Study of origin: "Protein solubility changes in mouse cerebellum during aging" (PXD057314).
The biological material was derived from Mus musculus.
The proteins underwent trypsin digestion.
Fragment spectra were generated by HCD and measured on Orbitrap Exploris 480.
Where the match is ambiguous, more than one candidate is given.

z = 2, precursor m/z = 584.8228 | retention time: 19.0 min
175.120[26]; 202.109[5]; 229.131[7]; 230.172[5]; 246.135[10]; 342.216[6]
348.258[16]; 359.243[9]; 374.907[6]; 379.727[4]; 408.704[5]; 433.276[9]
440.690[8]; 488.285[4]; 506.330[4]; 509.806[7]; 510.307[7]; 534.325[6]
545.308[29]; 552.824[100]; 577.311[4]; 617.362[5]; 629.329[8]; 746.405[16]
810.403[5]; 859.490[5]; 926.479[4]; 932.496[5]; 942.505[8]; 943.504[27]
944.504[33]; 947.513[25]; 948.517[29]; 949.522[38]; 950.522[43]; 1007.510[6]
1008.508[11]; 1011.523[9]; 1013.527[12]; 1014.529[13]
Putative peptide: [+304.2071]-QTM[+15.9949]ELAR, 90%
Modified residues: a TMTpro tag on the N-terminus and oxidation on M3 | Theoretical neutral mass: 1167.6242 Da | Error: +5.8 ppm | Explained intensity: 35% | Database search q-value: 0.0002 | Measured neutral mass: 1167.631 Da | Residues the ladder does not order: L5-A6
Annotation:
552.824,precursor-CH4SO²⁺
175.120,y1
746.405,b4-CH4SO
359.243,y3
433.276,b1
229.131,y2-NH3
342.216,y3-NH3
534.325,b2
859.490,b5-CH4SO
810.403,b4
617.362,b3-CH4SO
506.330,a2
488.285,y4